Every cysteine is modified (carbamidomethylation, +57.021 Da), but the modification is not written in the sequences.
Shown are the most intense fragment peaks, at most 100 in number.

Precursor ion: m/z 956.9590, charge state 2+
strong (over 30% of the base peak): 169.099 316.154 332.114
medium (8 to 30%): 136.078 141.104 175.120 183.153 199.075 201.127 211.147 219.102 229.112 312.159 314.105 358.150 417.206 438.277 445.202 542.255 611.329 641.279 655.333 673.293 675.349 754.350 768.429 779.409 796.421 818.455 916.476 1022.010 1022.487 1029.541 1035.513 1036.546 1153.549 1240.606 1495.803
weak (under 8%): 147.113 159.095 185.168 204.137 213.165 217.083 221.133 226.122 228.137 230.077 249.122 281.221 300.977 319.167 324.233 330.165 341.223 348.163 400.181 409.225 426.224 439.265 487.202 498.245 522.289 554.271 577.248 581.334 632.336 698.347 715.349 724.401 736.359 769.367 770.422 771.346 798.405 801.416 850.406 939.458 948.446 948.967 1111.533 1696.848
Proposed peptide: DTDIPLLNTQEPMEPAE
Confidence: very high, 99%
Formula: C81H129N19O32S; Theoretical neutral mass: 1911.8772 Da; Mass error: +13.7 ppm; Matched intensity: 39%; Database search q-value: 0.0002
Interpreted peaks:
| m/z | ion |
|---|---|
| 219.10 | y(2) |
| 316.15 | y(3) |
| 673.29 | y(6) |
| 1696.85 | y(15) |
| 217.08 | b(2) |
| 332.11 | b(3) |
| 445.20 | b(4) |
| 542.26 | b(5) |
| 655.33 | b(6) |
| 768.43 | b(7) |
| 1240.61 | b(11) |
| 199.08 | b(2)-H2O |
| 314.11 | b(3)-H2O |
| 417.21 | a(4) |
| 948.45 | p-NH3²⁺ |
| 324.23 | int IPL |
| 341.22 | int LLN |
| 358.15 | int EPM |
| 438.28 | int PLLN |
| 439.27 | int DIPL |

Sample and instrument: The material is from Homo sapiens. Recorded for this sample: strain: HK-2; material: cells; treatment: sodium oxalate. The peptides result from digestion with trypsin. For these measurements the instrument was Q Exactive and fragmentation was done by HCD.